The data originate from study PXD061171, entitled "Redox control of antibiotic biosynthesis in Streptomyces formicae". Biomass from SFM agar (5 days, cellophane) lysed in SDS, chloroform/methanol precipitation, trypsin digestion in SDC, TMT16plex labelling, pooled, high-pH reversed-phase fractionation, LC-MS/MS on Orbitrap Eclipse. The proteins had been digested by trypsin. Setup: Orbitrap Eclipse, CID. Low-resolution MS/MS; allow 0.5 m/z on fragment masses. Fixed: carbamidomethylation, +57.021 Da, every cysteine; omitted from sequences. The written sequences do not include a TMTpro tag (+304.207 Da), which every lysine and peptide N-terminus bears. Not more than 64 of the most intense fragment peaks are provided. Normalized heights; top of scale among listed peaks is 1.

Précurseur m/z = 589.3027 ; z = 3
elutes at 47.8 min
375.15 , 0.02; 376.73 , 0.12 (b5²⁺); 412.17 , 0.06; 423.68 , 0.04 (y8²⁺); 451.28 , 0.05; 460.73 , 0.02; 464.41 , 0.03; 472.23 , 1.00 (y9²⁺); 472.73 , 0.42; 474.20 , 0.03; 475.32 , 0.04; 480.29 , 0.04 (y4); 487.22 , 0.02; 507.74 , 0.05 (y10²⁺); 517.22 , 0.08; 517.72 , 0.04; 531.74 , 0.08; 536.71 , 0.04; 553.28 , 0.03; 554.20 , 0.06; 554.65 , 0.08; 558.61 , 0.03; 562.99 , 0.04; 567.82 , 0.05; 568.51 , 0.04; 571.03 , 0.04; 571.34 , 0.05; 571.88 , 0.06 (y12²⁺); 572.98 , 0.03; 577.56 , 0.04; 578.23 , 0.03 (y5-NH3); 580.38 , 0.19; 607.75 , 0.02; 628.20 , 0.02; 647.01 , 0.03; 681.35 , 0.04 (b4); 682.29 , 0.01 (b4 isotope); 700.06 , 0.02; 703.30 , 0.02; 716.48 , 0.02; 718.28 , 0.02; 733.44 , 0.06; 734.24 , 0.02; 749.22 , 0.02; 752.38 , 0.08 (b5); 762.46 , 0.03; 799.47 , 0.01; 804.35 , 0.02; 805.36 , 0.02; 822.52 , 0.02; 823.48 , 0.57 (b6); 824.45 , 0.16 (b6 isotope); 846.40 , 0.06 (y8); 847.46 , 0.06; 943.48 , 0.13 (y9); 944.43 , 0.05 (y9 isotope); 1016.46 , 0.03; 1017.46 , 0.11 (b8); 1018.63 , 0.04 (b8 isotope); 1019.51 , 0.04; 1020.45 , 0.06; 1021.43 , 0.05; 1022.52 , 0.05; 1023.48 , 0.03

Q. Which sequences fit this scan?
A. DFGGAAPPPGDPAHR, probability 99%

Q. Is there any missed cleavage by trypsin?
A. None.

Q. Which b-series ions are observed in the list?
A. b4, b5, b6 and b8.

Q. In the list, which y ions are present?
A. y4, y8, y9, y10 and y12.